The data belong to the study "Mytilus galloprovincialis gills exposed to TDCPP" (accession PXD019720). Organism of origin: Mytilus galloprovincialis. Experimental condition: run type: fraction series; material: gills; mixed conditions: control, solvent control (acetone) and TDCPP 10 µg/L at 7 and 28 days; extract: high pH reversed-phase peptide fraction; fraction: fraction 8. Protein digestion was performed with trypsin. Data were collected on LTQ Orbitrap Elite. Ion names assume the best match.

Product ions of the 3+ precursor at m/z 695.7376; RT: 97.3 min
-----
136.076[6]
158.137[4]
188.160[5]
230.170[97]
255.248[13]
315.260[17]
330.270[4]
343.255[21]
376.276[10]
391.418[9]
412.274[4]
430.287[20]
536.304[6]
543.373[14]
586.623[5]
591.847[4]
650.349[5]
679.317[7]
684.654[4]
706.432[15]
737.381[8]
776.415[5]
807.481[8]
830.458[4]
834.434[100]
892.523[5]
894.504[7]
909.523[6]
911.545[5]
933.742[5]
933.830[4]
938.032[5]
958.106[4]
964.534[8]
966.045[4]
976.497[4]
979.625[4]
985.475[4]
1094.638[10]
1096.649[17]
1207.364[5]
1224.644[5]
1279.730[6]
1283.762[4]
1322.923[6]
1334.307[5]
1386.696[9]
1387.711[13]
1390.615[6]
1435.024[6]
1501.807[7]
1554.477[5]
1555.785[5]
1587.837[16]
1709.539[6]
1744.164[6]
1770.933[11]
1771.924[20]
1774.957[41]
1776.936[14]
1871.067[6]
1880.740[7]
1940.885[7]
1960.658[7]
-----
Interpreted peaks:
mz,ion
376.276,y1
536.304,y2
650.349,y3
737.381,y4
834.434,y5
343.255,b1
430.287,b2
543.373,b3
706.432,b4
807.481,b5
894.504,b6
412.274,b2-H2O
315.260,a1
136.076,immonium Y
230.170,cleaved tag
Plausible peptides:
1. [TMT6plex]-ISIYTSK[TMT6plex]PSNC[Carbamidomethyl]K[TMT6plex], almost certain, 99%
Mods: a TMT 6/10/11-plex tag on the N-terminus, a TMT 6/10/11-plex tag on K7, carbamidomethylation on C11 and a TMT 6/10/11-plex tag on K12; Monoisotopic mass: 2084.1908 Da; Mass error: +0.1 ppm; Taxon: Mytilus galloprovincialis; Neutral mass: 2084.191 Da; Order taken from the database: none